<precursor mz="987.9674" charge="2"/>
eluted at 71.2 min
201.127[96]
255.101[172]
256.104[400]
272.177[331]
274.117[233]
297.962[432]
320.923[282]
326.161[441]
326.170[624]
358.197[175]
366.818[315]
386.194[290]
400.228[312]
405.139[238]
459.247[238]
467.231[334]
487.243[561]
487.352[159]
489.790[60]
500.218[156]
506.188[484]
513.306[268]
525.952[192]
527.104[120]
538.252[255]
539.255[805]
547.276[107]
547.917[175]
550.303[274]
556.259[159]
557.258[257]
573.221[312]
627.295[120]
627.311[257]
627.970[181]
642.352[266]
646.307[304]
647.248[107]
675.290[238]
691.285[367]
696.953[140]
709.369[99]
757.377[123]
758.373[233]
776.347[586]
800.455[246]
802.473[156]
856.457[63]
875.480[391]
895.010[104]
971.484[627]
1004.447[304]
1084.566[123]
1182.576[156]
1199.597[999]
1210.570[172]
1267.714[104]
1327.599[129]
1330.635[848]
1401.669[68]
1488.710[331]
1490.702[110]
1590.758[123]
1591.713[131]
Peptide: (ac)-TELTSAMDIDVDEIQPR (99%)
Chemical formula: C82H135N21O33S
Cleavages seen: 13 of 16
Observed mass: 1973.920 Da
Peak assignments: 272.177 (y2 +PR) | 400.228 (y3 +Q) | 513.306 (y4 +I) | 642.352 (y5 +E) | 757.377 (y6 +D) | 856.457 (y7 +V) | 971.484 (y8 +D) | 1084.566 (y9 +I) | 1199.597 (y10 +D) | 1330.635 (y11 +M) | 1401.669 (y12 +A) | 1488.710 (y13 +S) | 386.194 (b3 +(ac)-TEL) | 487.243 (b4 +T) | 776.347 (b7 +SAM) | 1004.447 (b9 +DI) | 1182.576 (y10-NH3) | 255.101 (b2-H2O) | 556.259 (b5-H2O) | 627.295 (b6-H2O) | 358.197 (a3) | 459.247 (a4)

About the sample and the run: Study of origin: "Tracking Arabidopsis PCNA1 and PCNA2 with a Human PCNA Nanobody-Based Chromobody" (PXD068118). Sampled organism(s): Arabidopsis thaliana. Recorded for this sample: material: flower buds; genotype: pPCNA1-PCNA1-TagRFP expressing; treatment: pull-down with RFP-Trap; extract: formaldehyde cross-linked RFP-Trap immunoprecipitate. Enzyme used for proteolysis: trypsin. MS used: timsTOF Pro 2.